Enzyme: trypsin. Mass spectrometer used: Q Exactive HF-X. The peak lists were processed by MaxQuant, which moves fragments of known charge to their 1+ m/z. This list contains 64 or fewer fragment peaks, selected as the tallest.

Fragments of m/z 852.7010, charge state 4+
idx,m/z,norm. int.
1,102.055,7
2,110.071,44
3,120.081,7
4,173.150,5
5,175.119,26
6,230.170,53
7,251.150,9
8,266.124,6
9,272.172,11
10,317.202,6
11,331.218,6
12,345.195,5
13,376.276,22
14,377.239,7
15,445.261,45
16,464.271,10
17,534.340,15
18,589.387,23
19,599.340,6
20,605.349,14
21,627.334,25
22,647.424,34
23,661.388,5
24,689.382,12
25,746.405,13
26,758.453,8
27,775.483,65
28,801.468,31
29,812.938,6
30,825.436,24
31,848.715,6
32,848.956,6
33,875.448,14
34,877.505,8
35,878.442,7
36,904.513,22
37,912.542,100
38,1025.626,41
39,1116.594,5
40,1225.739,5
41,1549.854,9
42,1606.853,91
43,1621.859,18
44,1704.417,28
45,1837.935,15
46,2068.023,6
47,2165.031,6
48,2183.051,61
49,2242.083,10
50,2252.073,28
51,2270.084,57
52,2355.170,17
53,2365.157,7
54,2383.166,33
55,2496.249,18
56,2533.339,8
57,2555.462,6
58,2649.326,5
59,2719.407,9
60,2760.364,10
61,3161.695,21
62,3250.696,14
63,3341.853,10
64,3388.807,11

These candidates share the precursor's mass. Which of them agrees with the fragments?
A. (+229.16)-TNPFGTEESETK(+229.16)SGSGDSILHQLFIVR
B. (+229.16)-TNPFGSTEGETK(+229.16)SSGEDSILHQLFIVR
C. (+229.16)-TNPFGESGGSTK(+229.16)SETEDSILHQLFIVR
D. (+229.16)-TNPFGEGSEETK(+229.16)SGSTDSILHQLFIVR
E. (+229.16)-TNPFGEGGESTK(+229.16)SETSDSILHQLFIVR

C: (+229.16)-TNPFGESGGSTK(+229.16)SETEDSILHQLFIVR.

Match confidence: 0.99
Ion assignments: 102.055: Imm-E, 110.071: Imm-H, 120.081: Imm-F, 175.119: y1, 230.170: cleaved tag, 251.150: int(LH), 266.124: int(HQ), 331.218: b1, 445.261: b2, 534.340: y4, 647.424: y5, 661.388: a4, 689.382: b4, 746.405: b5, 758.453: y6-NH3, 775.483: y6, 875.448: b6, 878.442: b21+++, 912.542: y7, 1025.626: y8, 1225.739: y10, 1621.859: b12, 1837.935: b14, 2068.023: b16, 2165.031: b17-H2O, 2183.051: b17, 2242.083: a18, 2252.073: b18-H2O, 2270.084: b18, 2355.170: a19, 2365.157: b19-H2O, 2383.166: b19, 2496.249: b20, 2533.339: y21, 2719.407: y23